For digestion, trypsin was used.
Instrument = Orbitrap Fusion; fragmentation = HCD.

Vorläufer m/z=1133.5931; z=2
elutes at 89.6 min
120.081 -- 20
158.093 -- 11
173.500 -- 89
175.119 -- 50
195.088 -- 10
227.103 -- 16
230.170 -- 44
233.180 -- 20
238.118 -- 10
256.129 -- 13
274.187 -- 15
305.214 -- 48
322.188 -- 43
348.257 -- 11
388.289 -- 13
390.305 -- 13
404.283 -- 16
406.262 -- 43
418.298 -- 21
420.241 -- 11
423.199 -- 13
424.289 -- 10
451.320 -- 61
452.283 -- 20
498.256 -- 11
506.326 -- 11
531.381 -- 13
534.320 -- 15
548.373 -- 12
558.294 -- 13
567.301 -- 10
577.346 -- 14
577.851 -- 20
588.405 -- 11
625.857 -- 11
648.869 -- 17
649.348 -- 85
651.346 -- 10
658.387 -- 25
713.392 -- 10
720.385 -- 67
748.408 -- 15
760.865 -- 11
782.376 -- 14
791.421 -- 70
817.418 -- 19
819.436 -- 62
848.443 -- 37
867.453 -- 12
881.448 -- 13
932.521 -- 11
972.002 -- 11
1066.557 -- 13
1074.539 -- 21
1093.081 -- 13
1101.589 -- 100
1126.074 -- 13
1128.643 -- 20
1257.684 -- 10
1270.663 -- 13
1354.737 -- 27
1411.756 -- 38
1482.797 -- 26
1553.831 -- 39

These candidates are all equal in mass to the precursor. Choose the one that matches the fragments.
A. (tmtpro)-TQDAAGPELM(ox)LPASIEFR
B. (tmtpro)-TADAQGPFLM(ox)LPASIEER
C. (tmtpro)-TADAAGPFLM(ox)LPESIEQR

Select A ((tmtpro)-TQDAAGPELM(ox)LPASIEFR). b and y ions matched to peaks: 12 for A, 4 for B and 3 for C.

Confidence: very strong
Peak labels:
- precursor-CH4SO^2+, 1101.589
- b3, 649.348
- b5, 791.421
- b4, 720.385
- y7, 819.436
- y1, 175.119
- tag ion, 305.214
- b1, 406.262
- y2, 322.188
- y15-CH4SO, 1553.831
- y13-CH4SO, 1411.756
- b6, 848.443
- y12-CH4SO, 1354.737
- y14-CH4SO, 1482.797
- b8, 1074.539
- y10-CH4SO, 1128.643
- immonium F, 120.081
- b2, 534.320
- b10-CH4SO, 1270.663
- int(PAS), 256.129
- a2, 506.326
- y1-NH3, 158.093
- int(PASIE), 498.256
- y8, 932.521
- y5, 651.346
- y11-CH4SO, 1257.684
- int(PAS-H2O), 238.118